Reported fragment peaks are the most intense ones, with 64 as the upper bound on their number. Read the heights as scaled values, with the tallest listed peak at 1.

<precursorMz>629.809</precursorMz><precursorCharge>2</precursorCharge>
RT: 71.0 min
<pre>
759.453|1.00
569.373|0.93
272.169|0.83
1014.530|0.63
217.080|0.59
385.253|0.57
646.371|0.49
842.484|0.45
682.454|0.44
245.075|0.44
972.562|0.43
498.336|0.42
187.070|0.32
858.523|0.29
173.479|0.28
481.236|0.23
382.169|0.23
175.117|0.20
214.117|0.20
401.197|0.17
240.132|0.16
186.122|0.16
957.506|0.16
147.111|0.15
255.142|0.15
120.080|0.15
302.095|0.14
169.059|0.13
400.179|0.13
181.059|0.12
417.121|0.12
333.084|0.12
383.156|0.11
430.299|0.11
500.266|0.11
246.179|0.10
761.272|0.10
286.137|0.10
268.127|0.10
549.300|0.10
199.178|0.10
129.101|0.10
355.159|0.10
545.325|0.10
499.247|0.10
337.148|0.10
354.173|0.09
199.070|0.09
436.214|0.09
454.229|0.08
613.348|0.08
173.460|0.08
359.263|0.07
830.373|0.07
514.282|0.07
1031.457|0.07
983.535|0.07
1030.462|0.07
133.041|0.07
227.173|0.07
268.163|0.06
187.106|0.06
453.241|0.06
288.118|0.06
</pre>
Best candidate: DEGDC(cam)LAIIPR - very high
Modifications: carbamidomethylation on C5
Explained intensity: 48%
Bonds covered: 9 of 10
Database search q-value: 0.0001
Source protein: BPTI Kunitz domain-containing-like protein (ROHU_033651, A0A498L9S5)
Position in protein: 97-107
Protein's organism: Labeo rohita
Measured neutral mass: 1257.603 Da
Order taken from the database: D1-E2
Interpreted peaks: y5 (569.373), y2 (272.169), y9 (1014.530), a2 (217.080), y3 (385.253), y7 (842.484), y6 (682.454), b2 (245.075), y4 (498.336), y1 (175.117), y8 (957.506), y2-NH3 (255.142), b3 (302.095), b4 (417.121), int(GDC(cam)) (333.084), b7 (761.272), int(II-CO) (199.178), Imm-C(cam) (133.041), int(II) (227.173)
Another precursor seems to contribute: EGVNVITDALVK, charge 2, m/z 629.36; its peaks: y1 (147.111), b2 (187.070), y2 (246.179), b3 (286.137), y3 (359.263), b4 (400.179), y4 (430.299), b5 (499.247), y5 (545.325), y6 (646.371), y7 (759.453), y8 (858.523), y9 (972.562)

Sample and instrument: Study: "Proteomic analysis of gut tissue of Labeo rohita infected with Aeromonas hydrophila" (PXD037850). The biological source of the sample is Labeo rohita. Conditions of this sample: material: intestine tissue; treatment: vehicle (PBS injection); time: 48 hours post infection. The peptides result from digestion with trypsin. Instrument: Orbitrap Fusion; fragmentation: HCD.